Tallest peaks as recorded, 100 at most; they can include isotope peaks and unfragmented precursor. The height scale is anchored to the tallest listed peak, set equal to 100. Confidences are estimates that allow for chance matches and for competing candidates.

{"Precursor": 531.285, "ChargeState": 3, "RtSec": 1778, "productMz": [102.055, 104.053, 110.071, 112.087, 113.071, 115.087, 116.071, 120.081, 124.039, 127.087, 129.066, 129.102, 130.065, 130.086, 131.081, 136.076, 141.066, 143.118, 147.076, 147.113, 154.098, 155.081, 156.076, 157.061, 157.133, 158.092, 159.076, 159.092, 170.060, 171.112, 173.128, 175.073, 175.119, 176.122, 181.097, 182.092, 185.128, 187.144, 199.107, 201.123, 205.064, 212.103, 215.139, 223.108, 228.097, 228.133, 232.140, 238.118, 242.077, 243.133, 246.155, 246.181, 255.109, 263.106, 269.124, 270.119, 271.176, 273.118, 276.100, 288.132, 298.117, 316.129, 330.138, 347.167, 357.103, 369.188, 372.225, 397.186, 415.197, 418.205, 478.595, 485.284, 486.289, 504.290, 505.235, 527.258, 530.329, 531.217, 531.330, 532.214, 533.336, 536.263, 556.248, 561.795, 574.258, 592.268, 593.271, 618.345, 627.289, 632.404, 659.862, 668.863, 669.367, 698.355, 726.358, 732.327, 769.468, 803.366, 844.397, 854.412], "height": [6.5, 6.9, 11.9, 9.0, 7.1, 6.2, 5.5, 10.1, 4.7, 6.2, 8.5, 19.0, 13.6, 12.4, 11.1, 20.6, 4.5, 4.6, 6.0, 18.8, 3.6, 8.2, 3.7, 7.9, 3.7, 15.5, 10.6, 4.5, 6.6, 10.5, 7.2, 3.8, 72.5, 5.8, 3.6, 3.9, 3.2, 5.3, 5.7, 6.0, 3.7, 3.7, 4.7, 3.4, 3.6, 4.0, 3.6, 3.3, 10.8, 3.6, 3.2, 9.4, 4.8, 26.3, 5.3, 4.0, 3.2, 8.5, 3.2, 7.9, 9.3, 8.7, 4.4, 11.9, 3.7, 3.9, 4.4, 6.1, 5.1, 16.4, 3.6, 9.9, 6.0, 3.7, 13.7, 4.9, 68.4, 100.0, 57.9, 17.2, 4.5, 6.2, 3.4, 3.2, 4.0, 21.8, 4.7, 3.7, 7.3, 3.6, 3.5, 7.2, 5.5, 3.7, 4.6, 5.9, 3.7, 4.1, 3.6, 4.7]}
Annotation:
147.113	y1 +K
246.181	y2 +V
173.128	y3++ +V
533.336	y5 +ST
632.404	y6 +V
769.468	y7 +H
504.290	y9++ +HT
561.795	y10++ +D
618.345	y11++ +L
668.863	y12++ +T
478.595	y13+++ +P
159.076	b2 +TG
129.102	y1-H2O
130.086	y1-NH3
215.139	y4-NH3++
659.862	y12-H2O++
141.066	b2-H2O
238.118	b3-H2O
131.081	a2
228.133	a3
110.071	imm H
669.367	y12++ isotope
First choice: TGPTLDHTHVSTVVK
Assignment confidence: 0.99
Also possible: none in contention
Theoretical neutral mass: 1590.8366 Da; Intensity explained: 16%; Backbone bonds with an ion: 11 of 14; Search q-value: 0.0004; Order not shown by the fragments: T1-G2, H7-T8, S11-T12

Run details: Sample source (organism): Arabidopsis thaliana. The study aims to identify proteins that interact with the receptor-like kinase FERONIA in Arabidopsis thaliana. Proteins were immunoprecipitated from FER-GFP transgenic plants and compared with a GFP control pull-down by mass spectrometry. enzyme=trypsin. Instrument = Q Exactive HF-X; fragmentation = HCD.